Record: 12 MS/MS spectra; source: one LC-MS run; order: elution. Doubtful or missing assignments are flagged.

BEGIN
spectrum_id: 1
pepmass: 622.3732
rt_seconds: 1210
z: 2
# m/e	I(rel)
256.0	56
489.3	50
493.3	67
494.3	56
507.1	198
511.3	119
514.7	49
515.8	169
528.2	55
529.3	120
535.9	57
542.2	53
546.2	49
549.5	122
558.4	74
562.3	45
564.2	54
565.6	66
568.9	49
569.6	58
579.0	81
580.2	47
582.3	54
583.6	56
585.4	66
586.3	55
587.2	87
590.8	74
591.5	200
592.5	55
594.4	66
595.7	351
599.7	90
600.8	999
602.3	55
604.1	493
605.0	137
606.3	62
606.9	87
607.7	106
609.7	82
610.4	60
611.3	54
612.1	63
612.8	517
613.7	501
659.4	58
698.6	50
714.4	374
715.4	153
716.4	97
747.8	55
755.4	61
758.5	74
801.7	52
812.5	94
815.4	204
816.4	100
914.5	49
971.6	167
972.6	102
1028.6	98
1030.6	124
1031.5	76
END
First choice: unassigned
Precursor neutral mass: 1242.732 Da

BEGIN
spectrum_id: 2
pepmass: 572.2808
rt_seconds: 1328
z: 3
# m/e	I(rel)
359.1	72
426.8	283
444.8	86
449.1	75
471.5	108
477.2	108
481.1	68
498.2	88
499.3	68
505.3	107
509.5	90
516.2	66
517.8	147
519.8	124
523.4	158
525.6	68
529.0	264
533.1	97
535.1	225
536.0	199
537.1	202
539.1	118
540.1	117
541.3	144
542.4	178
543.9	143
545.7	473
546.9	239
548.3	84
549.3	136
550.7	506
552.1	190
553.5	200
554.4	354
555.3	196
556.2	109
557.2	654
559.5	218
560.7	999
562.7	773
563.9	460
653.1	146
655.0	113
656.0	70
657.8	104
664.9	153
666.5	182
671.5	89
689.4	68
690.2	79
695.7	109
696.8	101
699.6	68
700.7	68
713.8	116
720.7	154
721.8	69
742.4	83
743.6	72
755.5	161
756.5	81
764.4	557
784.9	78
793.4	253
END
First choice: no peptide assigned
Precursor neutral mass: 1713.821 Da

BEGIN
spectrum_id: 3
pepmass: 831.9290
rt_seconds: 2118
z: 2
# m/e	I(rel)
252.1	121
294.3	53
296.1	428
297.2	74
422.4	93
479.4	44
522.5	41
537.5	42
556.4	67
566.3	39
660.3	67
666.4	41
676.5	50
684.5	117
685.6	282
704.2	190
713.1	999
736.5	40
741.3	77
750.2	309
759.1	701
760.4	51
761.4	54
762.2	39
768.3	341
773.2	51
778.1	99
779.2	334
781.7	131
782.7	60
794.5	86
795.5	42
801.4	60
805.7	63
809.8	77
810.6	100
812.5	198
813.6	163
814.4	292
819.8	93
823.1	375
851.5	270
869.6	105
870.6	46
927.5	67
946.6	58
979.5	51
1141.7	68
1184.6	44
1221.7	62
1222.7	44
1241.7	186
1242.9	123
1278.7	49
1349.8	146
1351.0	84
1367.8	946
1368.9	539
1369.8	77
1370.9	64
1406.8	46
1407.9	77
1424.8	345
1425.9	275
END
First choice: unassigned
Precursor neutral mass: 1661.843 Da

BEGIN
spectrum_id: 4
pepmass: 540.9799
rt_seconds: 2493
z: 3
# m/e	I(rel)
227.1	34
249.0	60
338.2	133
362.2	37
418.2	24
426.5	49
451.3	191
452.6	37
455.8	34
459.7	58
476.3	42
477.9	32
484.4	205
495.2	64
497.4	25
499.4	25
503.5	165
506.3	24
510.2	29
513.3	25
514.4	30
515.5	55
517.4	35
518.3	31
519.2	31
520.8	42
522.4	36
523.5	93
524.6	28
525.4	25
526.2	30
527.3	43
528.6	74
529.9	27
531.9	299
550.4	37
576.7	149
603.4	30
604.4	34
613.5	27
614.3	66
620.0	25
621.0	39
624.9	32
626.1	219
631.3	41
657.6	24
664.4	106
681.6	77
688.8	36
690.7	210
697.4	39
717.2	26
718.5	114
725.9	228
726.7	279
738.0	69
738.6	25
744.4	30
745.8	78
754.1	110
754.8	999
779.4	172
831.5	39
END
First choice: IGAEVYHH(cam)LKGVIK
Confidence: weak
Alternative assignments: IGAEVYH(cam)HLKGVIK (very weak); IGAEVYHHLK(cam)GVIK (very weak)
Positional isomers that this scan does not fully resolve.
Precursor neutral mass: 1619.918 Da
Labelled peaks under the best match: 484.4 [y12(3+)]; 503.5 [y13(3+)]; 576.7 [y9(2+)]; 626.1 [y10(2+)]; 657.6 [y6]; 690.7 [y11(2+)]; 725.9 [y12(2+)]; 754.8 [y13(2+)]

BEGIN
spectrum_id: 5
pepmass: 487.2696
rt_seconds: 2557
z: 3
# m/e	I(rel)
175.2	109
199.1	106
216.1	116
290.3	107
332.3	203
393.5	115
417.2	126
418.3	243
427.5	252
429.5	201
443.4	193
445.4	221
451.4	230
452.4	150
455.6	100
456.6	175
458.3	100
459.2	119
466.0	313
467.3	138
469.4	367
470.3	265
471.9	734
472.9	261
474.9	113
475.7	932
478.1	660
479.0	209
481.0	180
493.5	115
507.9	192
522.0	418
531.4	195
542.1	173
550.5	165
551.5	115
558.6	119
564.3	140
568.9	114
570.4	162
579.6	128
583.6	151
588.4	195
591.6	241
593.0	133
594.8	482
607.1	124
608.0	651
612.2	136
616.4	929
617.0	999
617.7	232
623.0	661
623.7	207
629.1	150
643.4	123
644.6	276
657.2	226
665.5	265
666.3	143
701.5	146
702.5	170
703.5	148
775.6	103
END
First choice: no reliable match
Precursor neutral mass: 1458.787 Da

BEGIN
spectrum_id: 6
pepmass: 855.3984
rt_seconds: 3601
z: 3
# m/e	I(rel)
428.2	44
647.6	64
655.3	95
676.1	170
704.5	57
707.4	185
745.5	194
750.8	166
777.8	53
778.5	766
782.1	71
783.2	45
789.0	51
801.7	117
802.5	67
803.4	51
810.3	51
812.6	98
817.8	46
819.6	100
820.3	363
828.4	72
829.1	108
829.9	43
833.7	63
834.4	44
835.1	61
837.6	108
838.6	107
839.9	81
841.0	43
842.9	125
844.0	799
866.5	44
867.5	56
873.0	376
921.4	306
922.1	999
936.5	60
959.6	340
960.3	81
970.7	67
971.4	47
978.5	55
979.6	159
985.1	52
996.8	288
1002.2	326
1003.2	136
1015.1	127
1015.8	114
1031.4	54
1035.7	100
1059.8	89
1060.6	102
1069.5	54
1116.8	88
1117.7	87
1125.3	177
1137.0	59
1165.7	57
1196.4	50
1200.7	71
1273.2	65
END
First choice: EWGYASHNGPDH(cam)WHELYPIAK
Confidence: weak
Alternative assignments: EWGYASHNGPDHWH(cam)ELYPIAK (very weak); EWGYASHNGPD(cam)HWHELYPIAK (very weak)
Positional isomers that this scan does not fully resolve.
Precursor neutral mass: 2563.173 Da
Labelled peaks under the best match: 428.2 [y4]; 676.1 [y10(2+)]; 704.5 [y6]; 745.5 [b18(3+)]; 782.1 [y12(2+)]; 812.6 [y20(3+)]; 866.5 [b14(2+)]; 867.5 [y14(2+)]; 922.1 [b15-H2O(2+)]; 979.6 [y16(2+)]; 1002.2 [b9]; 1003.2 [b9 isotope]; 1015.1 [y17(2+)]; 1125.3 [y19(2+)]; 1196.4 [b11-H2O]

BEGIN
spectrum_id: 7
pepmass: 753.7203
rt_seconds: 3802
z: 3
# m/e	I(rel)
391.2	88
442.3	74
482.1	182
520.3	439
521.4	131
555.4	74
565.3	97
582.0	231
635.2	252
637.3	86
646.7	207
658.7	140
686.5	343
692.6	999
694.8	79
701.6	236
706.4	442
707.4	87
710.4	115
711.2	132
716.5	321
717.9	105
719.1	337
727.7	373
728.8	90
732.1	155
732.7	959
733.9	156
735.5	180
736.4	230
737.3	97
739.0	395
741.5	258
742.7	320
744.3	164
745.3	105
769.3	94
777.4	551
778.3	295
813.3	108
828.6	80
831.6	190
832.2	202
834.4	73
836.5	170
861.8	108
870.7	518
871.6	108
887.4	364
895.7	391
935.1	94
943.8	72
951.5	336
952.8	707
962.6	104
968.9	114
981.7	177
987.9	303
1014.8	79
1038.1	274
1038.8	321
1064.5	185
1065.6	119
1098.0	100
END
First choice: LATALQKLEEAEK(cam)AADESER
Confidence: moderate
Precursor neutral mass: 2258.139 Da
Labelled peaks: 391.2 [y3]; 442.3 [a5]; 520.3 [y4]; 521.4 [y4 isotope]; 582.0 [y10(2+)]; 635.2 [y5 or y16(3+)]; 646.7 [y11(2+)]; 692.6 [y18(3+)]; 706.4 [y6]; 707.4 [y6 isotope]; 711.2 [y12(2+)]; 716.5 [y19(3+)]; 777.4 [y7]; 778.3 [y7 isotope]; 813.3 [b15(2+)]; 831.6 [y14(2+)]; 870.7 [b16(2+)]; 895.7 [y15(2+)]; 935.1 [b17(2+)]; 962.6 [y8]; 987.9 [y17(2+)]; 1038.1 [y18(2+)]

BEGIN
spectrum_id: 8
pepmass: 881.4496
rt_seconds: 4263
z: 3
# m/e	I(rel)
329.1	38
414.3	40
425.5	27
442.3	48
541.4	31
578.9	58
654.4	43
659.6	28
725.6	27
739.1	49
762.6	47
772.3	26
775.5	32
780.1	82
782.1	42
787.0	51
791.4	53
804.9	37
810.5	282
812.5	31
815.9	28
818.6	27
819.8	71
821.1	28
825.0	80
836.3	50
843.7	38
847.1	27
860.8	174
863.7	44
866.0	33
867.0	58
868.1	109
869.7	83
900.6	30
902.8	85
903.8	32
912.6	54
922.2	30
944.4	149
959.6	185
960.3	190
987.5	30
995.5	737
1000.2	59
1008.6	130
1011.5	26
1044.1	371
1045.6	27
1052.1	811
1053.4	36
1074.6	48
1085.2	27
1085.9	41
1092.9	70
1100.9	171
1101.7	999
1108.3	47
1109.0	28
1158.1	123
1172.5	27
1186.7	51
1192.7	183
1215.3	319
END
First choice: ANLEKAQSELSGAADEAARAEIQ(deam)IR
Confidence: moderate
Alternative assignments: DVGGIVLANAC(cam)GPC(cam)IGQWDRKDIK (very weak)
Another sequence also explains some of the peaks.
Precursor neutral mass: 2641.327 Da
Labelled peaks under the best match: 780.1 [y15(2+)]; 944.4 [y18(2+)]; 1008.6 [y19(2+)]; 1044.1 [y20(2+)]

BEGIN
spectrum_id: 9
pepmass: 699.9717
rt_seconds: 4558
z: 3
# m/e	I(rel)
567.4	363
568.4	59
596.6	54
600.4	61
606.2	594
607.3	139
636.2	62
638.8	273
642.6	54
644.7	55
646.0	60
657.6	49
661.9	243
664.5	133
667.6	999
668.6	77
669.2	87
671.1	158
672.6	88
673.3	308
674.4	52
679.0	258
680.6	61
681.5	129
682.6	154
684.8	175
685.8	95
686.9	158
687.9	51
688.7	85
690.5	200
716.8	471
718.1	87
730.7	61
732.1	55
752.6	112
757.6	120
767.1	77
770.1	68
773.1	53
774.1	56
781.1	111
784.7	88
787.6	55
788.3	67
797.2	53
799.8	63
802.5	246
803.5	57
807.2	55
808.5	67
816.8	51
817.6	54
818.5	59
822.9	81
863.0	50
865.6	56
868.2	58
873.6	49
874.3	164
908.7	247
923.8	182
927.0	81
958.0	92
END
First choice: unidentified
Precursor neutral mass: 2096.893 Da

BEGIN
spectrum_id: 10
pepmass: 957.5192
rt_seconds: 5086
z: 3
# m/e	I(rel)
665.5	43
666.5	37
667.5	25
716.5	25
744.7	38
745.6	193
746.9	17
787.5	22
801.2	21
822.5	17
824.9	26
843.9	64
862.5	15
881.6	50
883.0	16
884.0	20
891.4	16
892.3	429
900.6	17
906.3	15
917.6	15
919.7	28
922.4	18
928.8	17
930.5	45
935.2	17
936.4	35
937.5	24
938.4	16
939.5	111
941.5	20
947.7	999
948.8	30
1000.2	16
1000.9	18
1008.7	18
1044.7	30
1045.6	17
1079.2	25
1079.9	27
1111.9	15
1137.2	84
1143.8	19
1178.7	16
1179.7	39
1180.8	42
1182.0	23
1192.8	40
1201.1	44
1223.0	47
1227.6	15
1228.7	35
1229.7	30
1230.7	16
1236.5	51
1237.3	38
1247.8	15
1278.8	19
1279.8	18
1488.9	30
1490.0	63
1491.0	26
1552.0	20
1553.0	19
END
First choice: DLGLAQDSATSTKTPILLGSLAHQIYR picked at isotope +1
Confidence: moderate
Precursor neutral mass: 2869.536 Da (M+1 peak)
Labelled peaks: 716.5 [y5]; 787.5 [y6]; 1044.7 [y9]; 1045.6 [y9 isotope]; 1079.2 [y20(2+)]; 1236.5 [y23(2+)]

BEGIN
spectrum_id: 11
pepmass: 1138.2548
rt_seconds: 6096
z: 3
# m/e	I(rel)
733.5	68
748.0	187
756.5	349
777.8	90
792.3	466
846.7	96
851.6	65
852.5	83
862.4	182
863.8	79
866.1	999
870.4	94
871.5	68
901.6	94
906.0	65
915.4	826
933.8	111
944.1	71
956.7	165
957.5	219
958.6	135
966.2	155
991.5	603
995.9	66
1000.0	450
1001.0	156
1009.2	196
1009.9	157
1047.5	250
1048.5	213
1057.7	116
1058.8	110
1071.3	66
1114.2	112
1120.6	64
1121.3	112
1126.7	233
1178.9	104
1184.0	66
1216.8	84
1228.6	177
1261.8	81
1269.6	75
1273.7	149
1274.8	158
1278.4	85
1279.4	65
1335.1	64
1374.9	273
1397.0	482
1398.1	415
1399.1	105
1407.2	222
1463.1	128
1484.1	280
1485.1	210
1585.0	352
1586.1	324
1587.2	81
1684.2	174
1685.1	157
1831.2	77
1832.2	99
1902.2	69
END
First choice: (cam)-NFTGRNDANPETHAFVTSPEIVTALAIAGTLK
Confidence: very weak
Precursor neutral mass: 3411.743 Da
Labelled peaks: 756.5 [b13(2+)]; 851.6 [y25(3+)]; 862.4 [b7]; 906.0 [b16-H2O(2+)]; 915.4 [b16(2+)]; 956.7 [b17-H2O(2+)]; 1009.2 [b18(2+)]; 1047.5 [b9]; 1057.7 [y11 or b19(2+)]; 1178.9 [b21(2+)]; 1184.0 [y23(2+)]; 1273.7 [b11]; 1397.0 [y14]; 1398.1 [y14 isotope]; 1463.1 [b27(2+)]; 1484.1 [y15]; 1485.1 [y15 isotope]; 1585.0 [y16]; 1586.1 [y16 isotope]; 1684.2 [y17]; 1685.1 [y17 isotope]; 1831.2 [y18]; 1832.2 [y18 isotope]; 1902.2 [y19]

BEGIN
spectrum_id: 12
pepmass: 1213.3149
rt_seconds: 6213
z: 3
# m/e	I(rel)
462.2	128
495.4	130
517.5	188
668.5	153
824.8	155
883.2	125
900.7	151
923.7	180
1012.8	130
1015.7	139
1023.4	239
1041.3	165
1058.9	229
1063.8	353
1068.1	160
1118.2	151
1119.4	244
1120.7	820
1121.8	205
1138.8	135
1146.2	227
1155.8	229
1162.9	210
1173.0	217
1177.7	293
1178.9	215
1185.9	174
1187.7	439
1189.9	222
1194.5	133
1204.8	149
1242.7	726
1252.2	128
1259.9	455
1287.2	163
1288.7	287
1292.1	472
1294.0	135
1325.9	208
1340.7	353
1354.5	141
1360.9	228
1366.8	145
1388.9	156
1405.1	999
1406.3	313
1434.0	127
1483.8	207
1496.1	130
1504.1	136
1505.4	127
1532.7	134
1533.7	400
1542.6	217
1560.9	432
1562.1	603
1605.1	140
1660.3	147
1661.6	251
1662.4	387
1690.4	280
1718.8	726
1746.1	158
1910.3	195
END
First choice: LIASVADDEAAVPNNK(cam)ITVVGVGQVGMAC(cam)AISILGK
Confidence: very weak
Precursor neutral mass: 3636.923 Da
Labelled peaks: 517.5 [y5]; 1063.8 [y10]; 1068.1 [b21(2+)]; 1120.7 [y11]; 1121.8 [y11 isotope]; 1146.2 [b23(2+)]; 1155.8 [b12]; 1242.7 [y24(2+)]; 1259.9 [b25(2+)]; 1288.7 [b26(2+)]; 1292.1 [y25(2+)]; 1366.8 [b14]; 1405.1 [y14]; 1406.3 [y14 isotope]; 1496.1 [b30-H2O(2+)]; 1504.1 [y15]; 1533.7 [y30-H2O(2+)]; 1542.6 [y30(2+)]; 1560.9 [y16]; 1605.1 [b32(2+)]; 1660.3 [y17]; 1661.6 [b33(2+)]

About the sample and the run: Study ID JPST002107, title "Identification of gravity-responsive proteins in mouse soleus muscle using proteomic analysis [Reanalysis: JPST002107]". organism=Mus musculus. Protease for the digest: trypsin. MS2 spectra: CID, acquired on LTQ Orbitrap Elite. Low-resolution MS/MS; allow 0.5 m/z on fragment masses.